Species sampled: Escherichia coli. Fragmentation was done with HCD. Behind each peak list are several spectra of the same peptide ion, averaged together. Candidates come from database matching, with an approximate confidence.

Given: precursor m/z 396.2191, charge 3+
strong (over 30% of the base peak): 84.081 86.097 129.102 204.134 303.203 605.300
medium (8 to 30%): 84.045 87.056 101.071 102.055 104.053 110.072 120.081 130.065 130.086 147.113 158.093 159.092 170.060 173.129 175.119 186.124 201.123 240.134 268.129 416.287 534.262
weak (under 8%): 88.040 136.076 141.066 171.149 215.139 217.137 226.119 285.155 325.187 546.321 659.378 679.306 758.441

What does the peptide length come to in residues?
The peptide has 11 residues.

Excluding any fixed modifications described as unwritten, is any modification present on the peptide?
No modifications to list.

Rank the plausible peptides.
1. NADKVNEIVGK	confident

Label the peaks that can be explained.
147.113 y1; 204.134 y2; 303.203 y3; 416.287 y4; 659.378 y6; 758.441 y7; 129.102 y1-H2O; 130.086 y1-NH3; 186.124 y2-H2O; 87.056 a1; 158.093 a2; 84.045 imm E-H2O; 84.081 imm K-NH3; 86.097 imm L/I; 88.040 imm D; 102.055 imm E

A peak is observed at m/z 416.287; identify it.
The peak at m/z 416.287 is y4: the last 4 residues (IVGK), charge 1+.

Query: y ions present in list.
y1, y2, y3, y4, y6 and y7.

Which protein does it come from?
Cell division protein DedD (dedD, P09549), residues 153 to 163.